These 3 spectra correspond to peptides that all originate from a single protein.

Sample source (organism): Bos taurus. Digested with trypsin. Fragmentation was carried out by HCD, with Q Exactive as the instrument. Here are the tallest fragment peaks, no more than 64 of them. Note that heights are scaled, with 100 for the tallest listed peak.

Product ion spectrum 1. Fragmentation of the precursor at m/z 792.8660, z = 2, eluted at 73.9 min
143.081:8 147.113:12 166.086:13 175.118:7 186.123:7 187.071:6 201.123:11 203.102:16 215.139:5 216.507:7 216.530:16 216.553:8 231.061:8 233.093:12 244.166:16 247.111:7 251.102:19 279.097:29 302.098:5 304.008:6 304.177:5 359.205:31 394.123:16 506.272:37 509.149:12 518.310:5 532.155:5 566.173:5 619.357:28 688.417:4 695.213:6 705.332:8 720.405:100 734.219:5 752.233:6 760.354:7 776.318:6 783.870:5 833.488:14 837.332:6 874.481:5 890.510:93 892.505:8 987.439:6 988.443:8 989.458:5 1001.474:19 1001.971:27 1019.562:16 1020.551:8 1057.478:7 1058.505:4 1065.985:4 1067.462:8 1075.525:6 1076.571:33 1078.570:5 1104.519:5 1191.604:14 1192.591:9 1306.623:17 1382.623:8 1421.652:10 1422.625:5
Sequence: YDDDGEGITLFRPS [secure, 99%]
Explained peaks:
143.081 8 ?
147.113 12 ?
166.086 13 ?
175.118 7 ?
186.123 7 ?
187.071 6 internal GE
201.123 11 ?
203.102 16 y2
215.139 5 internal IT
216.507 7 ?
216.530 16 ?
216.553 8 ?
231.061 8 internal DD
233.093 12 ?
244.166 16 ?
247.111 7 ?
251.102 19 a2
279.097 29 b2
302.098 5 internal DGE
304.008 6 ?
304.177 5 internal FR
359.205 31 y3
394.123 16 b3
506.272 37 y4
509.149 12 b4
518.310 5 internal TLFR
532.155 5 ?
566.173 5 b5
619.357 28 y5
688.417 4 ?
695.213 6 b6
705.332 8 ?
720.405 100 y6
734.219 5 b7-18
752.233 6 b7
760.354 7 ?
776.318 6 ?
783.870 5 ?
833.488 14 y7
837.332 6 ?
874.481 5 ?
890.510 93 y8
892.505 8 ?
987.439 6 ?
988.443 8 ?
989.458 5 ?
1001.474 19 ?
1001.971 27 ?
1019.562 16 y9
1020.551 8 ?
1057.478 7 ?
1058.505 4 ?
1065.985 4 ?
1067.462 8 ?
1075.525 6 ?
1076.571 33 y10
1078.570 5 ?
1104.519 5 ?
1191.604 14 y11
1192.591 9 ?
1306.623 17 y12
1382.623 8 b12
1421.652 10 y13
1422.625 5 ?

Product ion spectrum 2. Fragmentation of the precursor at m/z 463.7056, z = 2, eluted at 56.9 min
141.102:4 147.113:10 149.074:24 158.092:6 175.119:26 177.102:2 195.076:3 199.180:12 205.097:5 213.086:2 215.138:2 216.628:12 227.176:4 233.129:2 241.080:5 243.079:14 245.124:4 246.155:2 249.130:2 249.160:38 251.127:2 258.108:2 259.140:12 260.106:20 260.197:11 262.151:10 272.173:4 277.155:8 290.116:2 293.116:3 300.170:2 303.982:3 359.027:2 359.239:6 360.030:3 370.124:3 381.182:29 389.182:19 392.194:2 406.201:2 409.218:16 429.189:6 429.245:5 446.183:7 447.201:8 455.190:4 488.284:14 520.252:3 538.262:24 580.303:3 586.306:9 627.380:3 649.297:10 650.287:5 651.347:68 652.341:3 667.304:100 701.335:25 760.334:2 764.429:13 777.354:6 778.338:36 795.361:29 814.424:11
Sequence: MQEEFSR [secure, 99%]
Explained peaks:
141.102 4 ?
147.113 10 ?
149.074 24 ?
158.092 6 y1-17
175.119 26 y1
177.102 2 ?
195.076 3 ?
199.180 12 ?
205.097 5 ?
213.086 2 ?
215.138 2 ?
216.628 12 ?
227.176 4 ?
233.129 2 ?
241.080 5 ?
243.079 14 b2-17
245.124 4 y2-17
246.155 2 ?
249.130 2 ?
249.160 38 ?
251.127 2 ?
258.108 2 internal QE
259.140 12 ?
260.106 20 b2
260.197 11 ?
262.151 10 y2
272.173 4 ?
277.155 8 ?
290.116 2 ?
293.116 3 ?
300.170 2 ?
303.982 3 ?
359.027 2 ?
359.239 6 ?
360.030 3 ?
370.124 3 ?
381.182 29 ?
389.182 19 y6-18^2
392.194 2 y3-17
406.201 2 ?
409.218 16 y3
429.189 6 ?
429.245 5 ?
446.183 7 ?
447.201 8 ?
455.190 4 prec-17^2
488.284 14 ?
520.252 3 y4-18
538.262 24 y4
580.303 3 ?
586.306 9 ?
627.380 3 ?
649.297 10 y5-18
650.287 5 ?
651.347 68 ?
652.341 3 ?
667.304 100 y5
701.335 25 ?
760.334 2 ?
764.429 13 ?
777.354 6 y6-18
778.338 36 y6-17
795.361 29 y6
814.424 11 ?

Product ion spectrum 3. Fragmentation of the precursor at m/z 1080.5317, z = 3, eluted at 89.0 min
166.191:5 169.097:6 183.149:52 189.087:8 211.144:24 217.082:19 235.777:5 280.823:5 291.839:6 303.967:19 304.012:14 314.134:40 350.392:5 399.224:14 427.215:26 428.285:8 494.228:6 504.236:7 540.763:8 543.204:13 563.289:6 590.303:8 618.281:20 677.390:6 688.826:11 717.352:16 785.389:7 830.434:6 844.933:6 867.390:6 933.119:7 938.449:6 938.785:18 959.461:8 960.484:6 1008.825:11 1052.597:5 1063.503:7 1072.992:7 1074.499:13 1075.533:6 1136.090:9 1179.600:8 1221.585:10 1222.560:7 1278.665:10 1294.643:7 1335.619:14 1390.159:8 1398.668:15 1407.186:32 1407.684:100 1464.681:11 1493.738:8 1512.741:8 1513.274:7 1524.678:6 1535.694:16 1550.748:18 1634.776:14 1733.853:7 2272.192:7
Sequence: SEPIPESNDGPVK[Carbamidomethyl]VVVAENFDEIVNNENK [probable, 85%]
Explained peaks:
166.191 5 ?
169.097 6 ?
183.149 52 internal PI-28
189.087 8 a2
211.144 24 internal PI
217.082 19 b2
235.777 5 ?
280.823 5 ?
291.839 6 ?
303.967 19 ?
304.012 14 ?
314.134 40 b3
350.392 5 ?
399.224 14 a4
427.215 26 b4
428.285 8 ?
494.228 6 ?
504.236 7 y4
540.763 8 ?
543.204 13 internal PESND
563.289 6 ?
590.303 8 ?
618.281 20 y5
677.390 6 ?
688.826 11 ?
717.352 16 y6
785.389 7 ?
830.434 6 y7
844.933 6 ?
867.390 6 ?
933.119 7 ?
938.449 6 ?
938.785 18 ?
959.461 8 y8
960.484 6 ?
1008.825 11 ?
1052.597 5 ?
1063.503 7 ?
1072.992 7 ?
1074.499 13 y9
1075.533 6 ?
1136.090 9 y20^2
1179.600 8 ?
1221.585 10 y10
1222.560 7 b12
1278.665 10 ?
1294.643 7 ?
1335.619 14 y11
1390.159 8 ?
1398.668 15 y25-17^2
1407.186 32 y25^2
1407.684 100 b13
1464.681 11 y12
1493.738 8 ?
1512.741 8 ?
1513.274 7 ?
1524.678 6 ?
1535.694 16 y13
1550.748 18 ?
1634.776 14 y14
1733.853 7 y15
2272.192 7 ?

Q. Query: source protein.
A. Protein disulfide-isomerase A3 (PDIA3, P38657).

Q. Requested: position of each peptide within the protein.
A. YDDDGEGITLFRPS (196-209), MQEEFSR (338-344), SEPIPESNDGPVKVVVAENFDEIVNNENK (367-395).

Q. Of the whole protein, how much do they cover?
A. 10% coverage, from 50 of 505 residues.